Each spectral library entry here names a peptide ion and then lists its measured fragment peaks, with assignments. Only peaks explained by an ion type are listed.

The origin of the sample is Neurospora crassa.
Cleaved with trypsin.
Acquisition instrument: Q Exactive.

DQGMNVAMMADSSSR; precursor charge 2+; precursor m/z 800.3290
101.072[89] imm(Q); 104.053[58] imm(M)
158.092[59] y1-NH3; 175.119[246] y1
186.087[61] internal-QG; 189.069[68] internal-GM
214.119[47] internal-NV; 226.083[97] b2-H2O
227.066[150] b2-NH3; 244.093[479] b2
246.091[62] internal-MN; 283.104[64] b3-H2O
284.088[113] b3-NH3; 301.114[823] b3
303.112[208] internal-GMN; 402.179[78] internal-GMNV
414.144[51] b4-H2O; 436.215[646] y4
529.169[106] b5-NH3; 551.243[162] y5
622.277[227] y6; 628.238[28] b6-NH3
645.261[44] b6; 753.318[375] y7
884.357[542] y8; 937.384[58] y9-H2O
955.397[999] y9; 1054.468[198] y10
1151.472[55] y11-NH3; 1168.512[343] y11
1356.573[138] y13
Probability correct: 0.99

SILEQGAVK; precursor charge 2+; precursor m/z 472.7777
101.071[43] imm(Q); 102.055[89] imm(E)
129.102[201] y1-H2O; 130.086[103] y1-NH3
147.113[176] y1; 173.129[999] a2
183.113[40] b2-H2O; 201.123[324] b2
374.239[36] y4; 631.346[43] y6
744.424[89] y7
Probability correct: 0.90